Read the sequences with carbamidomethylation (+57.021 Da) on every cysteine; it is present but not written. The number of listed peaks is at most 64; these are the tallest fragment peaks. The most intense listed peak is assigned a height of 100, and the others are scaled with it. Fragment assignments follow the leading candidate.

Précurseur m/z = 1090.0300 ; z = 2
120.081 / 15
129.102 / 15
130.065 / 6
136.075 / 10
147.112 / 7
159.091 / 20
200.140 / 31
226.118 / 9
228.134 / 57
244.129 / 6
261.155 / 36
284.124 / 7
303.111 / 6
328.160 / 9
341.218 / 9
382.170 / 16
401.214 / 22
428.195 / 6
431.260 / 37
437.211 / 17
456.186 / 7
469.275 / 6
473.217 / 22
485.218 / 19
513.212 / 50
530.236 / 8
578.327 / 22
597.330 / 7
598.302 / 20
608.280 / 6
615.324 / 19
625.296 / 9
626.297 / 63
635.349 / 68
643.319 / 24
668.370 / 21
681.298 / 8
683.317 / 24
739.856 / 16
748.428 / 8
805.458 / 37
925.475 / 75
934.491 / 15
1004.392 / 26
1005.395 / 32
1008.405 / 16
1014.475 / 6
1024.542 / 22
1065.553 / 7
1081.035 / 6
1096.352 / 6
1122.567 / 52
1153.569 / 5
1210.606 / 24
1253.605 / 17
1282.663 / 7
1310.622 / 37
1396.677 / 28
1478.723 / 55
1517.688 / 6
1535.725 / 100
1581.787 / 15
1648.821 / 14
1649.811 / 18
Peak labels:
y16+: 1535.725
y6+: 635.349
b7-NH3+: 626.297
b3+: 228.134
y15+: 1478.723
y11+: 1122.567
b6-NH3+: 513.212
y8+: 805.458
y4+: 431.260
y13+: 1310.622
y2+: 261.155
a3+: 200.140
b7+: 643.319
b8-NH3+: 683.317
y5+: 578.327
a7+: 615.324
y17+ isotope: 1649.811
y12+: 1253.605
y15++: 739.856
y9+: 934.491
y1-H2O+: 129.102
imm F: 120.081
y17+: 1648.821
internal GPA: 226.118
b6+: 530.236
y7+: 748.428
y10+: 1065.553
y1+: 147.112
precursor-NH3++: 1081.035
internal MGN: 303.111
y2-NH3+: 244.129
Plausible peptides:
* GIGMGNIGPAGMGMEGIGFGINK selected as M+1 (90%)
Calculated mass: 2177.0432 Da
Explained intensity: 63%
Protein: Heterogeneous nuclear ribonucleoprotein M (HNRNPM, P52272)
Species: Homo sapiens
Measured neutral mass: 2178.045 Da (M+1 peak)

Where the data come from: Sample origin: Homo sapiens. The proteins were cleaved with trypsin. Fragmentation was done with HCD.